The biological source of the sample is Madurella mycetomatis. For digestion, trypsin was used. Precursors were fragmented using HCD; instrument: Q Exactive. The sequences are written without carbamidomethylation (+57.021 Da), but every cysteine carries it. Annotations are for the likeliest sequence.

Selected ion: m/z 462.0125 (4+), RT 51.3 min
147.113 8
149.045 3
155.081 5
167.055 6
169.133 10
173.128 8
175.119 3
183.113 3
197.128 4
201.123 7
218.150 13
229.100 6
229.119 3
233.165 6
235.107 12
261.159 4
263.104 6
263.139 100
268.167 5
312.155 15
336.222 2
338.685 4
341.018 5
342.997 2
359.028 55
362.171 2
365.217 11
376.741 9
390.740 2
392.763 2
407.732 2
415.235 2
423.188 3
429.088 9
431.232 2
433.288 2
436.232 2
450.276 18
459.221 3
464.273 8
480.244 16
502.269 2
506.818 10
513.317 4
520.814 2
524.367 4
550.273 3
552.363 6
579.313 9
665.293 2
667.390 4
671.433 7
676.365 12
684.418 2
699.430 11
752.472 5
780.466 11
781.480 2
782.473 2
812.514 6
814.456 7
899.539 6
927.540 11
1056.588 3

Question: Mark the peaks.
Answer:
y1 147.113
y3++ 183.113
a2 201.123
y2 218.150
b2 229.119
int(PGL) 268.167
int(PVD) 312.155
y6++ 338.685
int(VDF) 362.171
y3 365.217
b7++ 390.740
int(PGLF) 415.235
int(PVDF) 459.221
b8++ 464.273
y4 480.244
b4 513.317
b9++ 520.814
y5 579.313
b6 667.390
y6 676.365
a7 752.472
b7 780.466
b14++ 814.456
a8 899.539
b8 927.540

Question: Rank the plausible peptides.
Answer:
1. LDKRPGLFLEPVDFAK - 0.99

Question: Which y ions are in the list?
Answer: y1, y2, y3, y4, y5 and y6.

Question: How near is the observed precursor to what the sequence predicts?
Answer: Calculation gives m/z 462.0122, hence an error of +0.7 ppm.

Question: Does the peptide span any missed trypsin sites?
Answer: 1; cleavage was missed after K3.